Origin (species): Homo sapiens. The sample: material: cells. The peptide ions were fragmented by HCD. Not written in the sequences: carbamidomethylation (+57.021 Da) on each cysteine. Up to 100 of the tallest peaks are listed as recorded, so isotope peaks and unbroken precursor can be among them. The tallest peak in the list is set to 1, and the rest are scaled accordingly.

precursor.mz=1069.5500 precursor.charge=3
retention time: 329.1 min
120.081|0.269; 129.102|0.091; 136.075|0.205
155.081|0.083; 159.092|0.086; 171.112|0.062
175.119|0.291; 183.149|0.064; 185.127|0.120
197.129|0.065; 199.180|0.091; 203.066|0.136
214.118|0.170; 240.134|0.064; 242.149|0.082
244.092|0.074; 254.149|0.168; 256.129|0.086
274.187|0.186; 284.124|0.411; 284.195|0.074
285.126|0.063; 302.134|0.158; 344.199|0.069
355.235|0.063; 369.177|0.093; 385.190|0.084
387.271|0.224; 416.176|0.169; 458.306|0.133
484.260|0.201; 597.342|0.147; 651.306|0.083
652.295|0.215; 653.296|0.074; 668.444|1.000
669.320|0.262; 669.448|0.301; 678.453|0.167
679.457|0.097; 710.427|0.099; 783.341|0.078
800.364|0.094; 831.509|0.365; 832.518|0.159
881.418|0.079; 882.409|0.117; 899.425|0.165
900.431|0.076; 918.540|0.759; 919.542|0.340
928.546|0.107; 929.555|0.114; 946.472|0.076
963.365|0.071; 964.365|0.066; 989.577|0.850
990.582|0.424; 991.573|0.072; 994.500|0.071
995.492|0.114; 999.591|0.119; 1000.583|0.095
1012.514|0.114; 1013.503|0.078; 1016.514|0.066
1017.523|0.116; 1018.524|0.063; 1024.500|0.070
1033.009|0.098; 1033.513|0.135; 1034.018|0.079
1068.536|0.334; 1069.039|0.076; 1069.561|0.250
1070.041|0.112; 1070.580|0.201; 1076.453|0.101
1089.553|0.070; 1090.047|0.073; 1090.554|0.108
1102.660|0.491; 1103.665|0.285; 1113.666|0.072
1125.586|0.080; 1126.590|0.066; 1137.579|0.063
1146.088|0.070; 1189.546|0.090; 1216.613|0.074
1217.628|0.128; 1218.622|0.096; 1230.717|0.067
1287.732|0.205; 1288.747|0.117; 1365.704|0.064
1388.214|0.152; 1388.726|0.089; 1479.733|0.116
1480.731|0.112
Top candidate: SVNPGVM(ox)VLLGCGALSSTCGQLASYPLALVR - fairly high, 90%
Modified residues: oxidation on M7; Mass error: -0.5 ppm; Protein: Mitochondrial adenyl nucleotide antiporter SLC25A24 (SLC25A24, Q6NUK1); Location: 380-410; Protein's organism: Homo sapiens; Precursor neutral mass: 3205.628 Da; Residues the ladder does not order: S1-C19, P26-L27
Annotation: imm Y at 136.075, internal PG at 155.081, internal LG at 171.112, y1 at 175.119, internal AL at 185.127, internal VN at 214.118, internal QL at 242.149, internal PGV at 254.149, y2 at 274.187, b3-NH3 at 284.124, internal LLG at 284.195, b3-NH3 M+1 at 285.126, y3 at 387.271, y4 at 458.306, y6 at 668.444, y6 M+1 at 669.448, y7 at 831.509, y7 M+1 at 832.518, y8 at 918.540, y8 M+1 at 919.542, y9 at 989.577, y9 M+1 at 990.582, y10 at 1102.660, y10 M+1 at 1103.665, y11 at 1230.717, y12 at 1287.732